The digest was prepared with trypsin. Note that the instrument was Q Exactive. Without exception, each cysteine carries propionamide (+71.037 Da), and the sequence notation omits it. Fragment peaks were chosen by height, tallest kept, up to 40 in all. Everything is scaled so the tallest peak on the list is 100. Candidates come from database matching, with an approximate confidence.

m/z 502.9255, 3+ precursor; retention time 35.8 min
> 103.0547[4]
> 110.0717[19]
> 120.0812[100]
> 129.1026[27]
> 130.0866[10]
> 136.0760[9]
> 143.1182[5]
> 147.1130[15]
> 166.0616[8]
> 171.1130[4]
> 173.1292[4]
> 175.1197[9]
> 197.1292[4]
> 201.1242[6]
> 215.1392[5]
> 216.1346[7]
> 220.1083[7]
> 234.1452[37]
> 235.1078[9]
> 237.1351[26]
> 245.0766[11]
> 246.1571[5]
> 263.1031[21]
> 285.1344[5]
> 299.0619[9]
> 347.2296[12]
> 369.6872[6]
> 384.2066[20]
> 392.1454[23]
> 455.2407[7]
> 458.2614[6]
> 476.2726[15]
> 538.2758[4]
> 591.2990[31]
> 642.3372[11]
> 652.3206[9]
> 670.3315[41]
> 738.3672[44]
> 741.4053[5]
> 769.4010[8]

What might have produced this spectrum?
- VHFATGGVFDEISK | secure

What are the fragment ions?
147.1130 is y1 | 234.1452 is y2 | 347.2296 is y3 | 476.2726 is y4 | 591.2990 is y5 | 738.3672 is y6 | 369.6872 is y6^2 | 237.1351 is b2 | 384.2066 is b3 | 455.2407 is b4 | 670.3315 is b7 | 769.4010 is b8 | 129.1026 is y1-18 | 130.0866 is y1-17 | 216.1346 is y2-18 | 458.2614 is y4-18 | 538.2758 is b5-18 | 652.3206 is b7-18 | 642.3372 is a7 | 741.4053 is a8 | 173.1292 is internal IS-28 | 201.1242 is internal IS | 235.1078 is internal FD-28 | 245.0766 is internal DE | 263.1031 is internal FD | 285.1344 is internal HF | 392.1454 is internal FDE | 110.0717 is imm. H | 120.0812 is imm. F